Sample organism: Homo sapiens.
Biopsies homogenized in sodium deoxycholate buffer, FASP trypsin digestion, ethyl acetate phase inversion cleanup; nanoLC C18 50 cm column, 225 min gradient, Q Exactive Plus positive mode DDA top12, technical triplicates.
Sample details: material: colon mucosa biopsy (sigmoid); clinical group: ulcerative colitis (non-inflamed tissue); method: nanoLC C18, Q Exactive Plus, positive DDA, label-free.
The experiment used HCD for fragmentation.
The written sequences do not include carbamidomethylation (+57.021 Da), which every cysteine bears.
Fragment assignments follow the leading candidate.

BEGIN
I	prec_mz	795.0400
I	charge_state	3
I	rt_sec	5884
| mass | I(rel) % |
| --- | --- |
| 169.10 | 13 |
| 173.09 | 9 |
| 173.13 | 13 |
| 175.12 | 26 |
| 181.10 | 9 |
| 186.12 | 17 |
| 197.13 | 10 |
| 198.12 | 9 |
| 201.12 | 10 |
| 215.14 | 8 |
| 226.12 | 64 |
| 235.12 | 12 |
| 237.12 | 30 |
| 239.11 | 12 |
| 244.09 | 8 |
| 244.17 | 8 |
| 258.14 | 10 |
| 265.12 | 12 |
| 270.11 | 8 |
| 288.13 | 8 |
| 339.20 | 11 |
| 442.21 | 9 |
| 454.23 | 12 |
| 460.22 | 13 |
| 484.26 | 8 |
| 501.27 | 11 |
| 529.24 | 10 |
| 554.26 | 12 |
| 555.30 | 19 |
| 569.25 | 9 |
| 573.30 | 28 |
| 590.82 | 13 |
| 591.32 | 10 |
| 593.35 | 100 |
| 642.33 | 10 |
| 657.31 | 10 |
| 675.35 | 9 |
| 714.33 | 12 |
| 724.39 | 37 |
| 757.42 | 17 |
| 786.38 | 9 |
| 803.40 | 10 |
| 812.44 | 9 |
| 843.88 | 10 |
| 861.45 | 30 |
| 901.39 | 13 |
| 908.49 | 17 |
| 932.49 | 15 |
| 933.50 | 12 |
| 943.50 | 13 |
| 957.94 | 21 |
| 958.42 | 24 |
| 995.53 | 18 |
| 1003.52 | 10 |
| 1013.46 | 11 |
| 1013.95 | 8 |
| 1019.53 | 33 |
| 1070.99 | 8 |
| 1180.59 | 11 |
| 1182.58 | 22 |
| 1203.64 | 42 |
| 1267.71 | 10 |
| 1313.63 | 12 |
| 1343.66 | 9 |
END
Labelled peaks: 175.12 [y1], 593.35 [y5], 724.39 [y6], 861.45 [y7], 932.49 [y8], 1019.53 [y9], 1182.58 [y10], 1313.63 [y11], 657.31 [y11++], 843.88 [y14++], 901.39 [y15++], 957.94 [y16++], 173.09 [b2], 226.12 [b3-H2O], 339.20 [int. PQL], 454.23 [int. PQLD], 569.25 [int. PQLDD]
Interpretation: ATAPQLDDEEMYSAHMPAHLR [0.90]
Elemental formula: C101H155N29O34S2
Intensity explained: 42%
Protein: Marginal zone B- and B1-cell-specific protein (MZB1, Q8WU39)
Taxon: Homo sapiens
Observed mass: 2382.098 Da